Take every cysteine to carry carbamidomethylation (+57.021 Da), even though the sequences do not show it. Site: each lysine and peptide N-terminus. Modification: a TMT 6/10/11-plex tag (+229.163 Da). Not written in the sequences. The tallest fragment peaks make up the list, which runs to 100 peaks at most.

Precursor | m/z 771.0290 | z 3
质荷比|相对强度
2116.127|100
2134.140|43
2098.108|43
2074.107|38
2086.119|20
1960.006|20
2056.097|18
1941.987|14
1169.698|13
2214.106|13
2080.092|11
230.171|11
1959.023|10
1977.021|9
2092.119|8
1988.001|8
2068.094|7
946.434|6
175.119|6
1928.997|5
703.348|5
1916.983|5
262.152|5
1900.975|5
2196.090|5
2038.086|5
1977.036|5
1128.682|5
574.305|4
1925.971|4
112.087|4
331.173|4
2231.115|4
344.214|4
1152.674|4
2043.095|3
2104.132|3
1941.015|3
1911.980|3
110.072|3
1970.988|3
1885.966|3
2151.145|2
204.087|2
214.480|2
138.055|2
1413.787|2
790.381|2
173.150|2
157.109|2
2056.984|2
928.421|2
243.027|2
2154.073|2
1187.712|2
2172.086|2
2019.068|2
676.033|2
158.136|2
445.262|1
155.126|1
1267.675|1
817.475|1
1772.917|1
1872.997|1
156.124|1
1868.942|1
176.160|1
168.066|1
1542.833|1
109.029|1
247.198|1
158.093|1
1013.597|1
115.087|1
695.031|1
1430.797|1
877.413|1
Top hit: NTEESSS(+79.97)PVRKES(+79.97)SR, 85%
Mods: phosphorylation on S7 and phosphorylation on S13 | Error: -0.4 ppm | Explained intensity: 13% | Species: Homo sapiens | Precursor neutral mass: 2310.065 Da | Stretches of unproven order: P8-S13
Peak labels: {"y1": 175.119, "y2": 262.152, "y8": 1267.675, "b1": 344.214, "b2": 445.262, "b3": 574.305, "b4": 703.348, "b5": 790.381, "b6": 877.413, "y1-H2O": 157.109, "y1-NH3": 158.093, "y3-H3PO4": 331.173, "y5-H3PO4": 817.475, "y8-H3PO4": 1169.698, "b7-H3PO4": 946.434, "imm. R-NH3": 112.087, "intact tag": 230.171}

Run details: Species sampled: Homo sapiens. Conditions of this sample: strain: iPSC line with NKX2-1 GFP and SFTPC tdTomato reporters; material: iPSC-derived alveolar epithelial type 2 cells; genotype: doxycycline-inducible KRAS G12D in AAVS1; extract: phosphopeptide enrichment; tmt mix: doxycycline vs vehicle. Enzyme: trypsin. Instrument for these spectra: Q Exactive HF-X. Processing: isotope clusters collapsed and converted to charge 1; other peaks left as measured.